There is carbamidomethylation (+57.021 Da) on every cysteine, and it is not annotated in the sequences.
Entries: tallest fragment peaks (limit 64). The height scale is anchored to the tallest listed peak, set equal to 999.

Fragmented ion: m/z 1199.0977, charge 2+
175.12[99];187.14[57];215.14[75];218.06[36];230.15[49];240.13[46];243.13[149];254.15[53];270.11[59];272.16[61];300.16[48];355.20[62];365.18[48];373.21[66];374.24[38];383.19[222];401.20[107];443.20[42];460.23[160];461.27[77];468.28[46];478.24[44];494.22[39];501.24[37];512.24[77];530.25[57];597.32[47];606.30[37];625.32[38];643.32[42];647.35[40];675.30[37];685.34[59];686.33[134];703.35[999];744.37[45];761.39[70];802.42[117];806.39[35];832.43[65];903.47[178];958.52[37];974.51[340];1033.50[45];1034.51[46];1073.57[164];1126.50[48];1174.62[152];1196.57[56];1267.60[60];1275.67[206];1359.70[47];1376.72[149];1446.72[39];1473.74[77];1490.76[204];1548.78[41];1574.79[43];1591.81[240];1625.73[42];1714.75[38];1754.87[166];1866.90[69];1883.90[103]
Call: IEGTIEYTNTTTVATVPQW[Oxidation]TR
Posterior probability: 0.75
Also possible: none of these (0.25)
Observed mass: 2396.181 Da
Marked peaks:
175.12[99] = y1;187.14[57] = ?;215.14[75] = a2;218.06[36] = ?;230.15[49] = ?;240.13[46] = ?;243.13[149] = b2;254.15[53] = ?;270.11[59] = ?;272.16[61] = a3;300.16[48] = b3;355.20[62] = ?;365.18[48] = ?;373.21[66] = a4;374.24[38] = ?;383.19[222] = b4-H2O;401.20[107] = b4;443.20[42] = ?;460.23[160] = y3-H2O;461.27[77] = ?;468.28[46] = ?;478.24[44] = y3;494.22[39] = ?;501.24[37] = ?;512.24[77] = ?;530.25[57] = ?;597.32[47] = ?;606.30[37] = y4;625.32[38] = b6-H2O;643.32[42] = b6;647.35[40] = ?;675.30[37] = ?;685.34[59] = y5-H2O;686.33[134] = y5-NH3;703.35[999] = y5;744.37[45] = ?;761.39[70] = ?;802.42[117] = y6;806.39[35] = b7;832.43[65] = ?;903.47[178] = y7;958.52[37] = ?;974.51[340] = y8;1033.50[45] = ?;1034.51[46] = ?;1073.57[164] = y9;1126.50[48] = ?;1174.62[152] = y10;1196.57[56] = ?;1267.60[60] = ?;1275.67[206] = y11;1359.70[47] = y12-NH3;1376.72[149] = y12;1446.72[39] = ?;1473.74[77] = y13-NH3;1490.76[204] = y13;1548.78[41] = ?;1574.79[43] = y14-NH3;1591.81[240] = y14;1625.73[42] = ?;1714.75[38] = ?;1754.87[166] = y15;1866.90[69] = y16-NH3;1883.90[103] = y16

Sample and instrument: Organism(s): Flavobacterium johnsoniae UW101. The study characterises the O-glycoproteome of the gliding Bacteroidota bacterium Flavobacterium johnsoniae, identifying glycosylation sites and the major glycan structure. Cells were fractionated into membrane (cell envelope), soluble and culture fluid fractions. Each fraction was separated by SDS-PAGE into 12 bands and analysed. The sample: strain: UW101; extract: SDS-PAGE gel bands, trypsin digest. The protease used was trypsin. Run on Orbitrap Fusion Lumos.